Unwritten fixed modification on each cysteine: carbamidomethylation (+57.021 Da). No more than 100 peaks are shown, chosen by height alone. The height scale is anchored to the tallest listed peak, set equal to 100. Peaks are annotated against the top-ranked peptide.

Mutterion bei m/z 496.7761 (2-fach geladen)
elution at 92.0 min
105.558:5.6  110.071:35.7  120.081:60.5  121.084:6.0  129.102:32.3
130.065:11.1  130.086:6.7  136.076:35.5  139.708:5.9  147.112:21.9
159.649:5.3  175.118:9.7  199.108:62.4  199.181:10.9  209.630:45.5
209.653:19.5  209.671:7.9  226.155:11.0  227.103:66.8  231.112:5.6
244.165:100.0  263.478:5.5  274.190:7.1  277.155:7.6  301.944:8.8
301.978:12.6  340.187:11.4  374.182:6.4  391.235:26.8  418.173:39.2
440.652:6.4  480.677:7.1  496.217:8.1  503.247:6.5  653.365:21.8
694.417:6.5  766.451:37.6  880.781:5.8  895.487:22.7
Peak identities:
- 147.112: y1 +K
- 244.165: y2 +P
- 391.235: y3 +F
- 653.365: y5 +YV
- 766.451: y6 +L
- 895.487: y7 +E
- 227.103: b2 +PE
- 340.187: b3 +L
- 503.247: b4 +Y
- 129.102: y1-H2O
- 130.086: y1-NH3
- 226.155: y2-H2O
- 199.108: a2
- 277.155: internal LY
- 120.081: imm F
- 136.076: imm Y
- 121.084: imm F isotope
Interpretation: PELYVFPK [50%] or PEIYVFPK [50%]
Observed mass: 991.538 Da

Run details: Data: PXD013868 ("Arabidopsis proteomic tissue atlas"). Organism(s): Arabidopsis thaliana. The sample: strain: Columbia-0; genotype: wild type. The protein sample was treated with trypsin for digestion. Mass spectrometer: Q Exactive HF. Fragmentation method: HCD.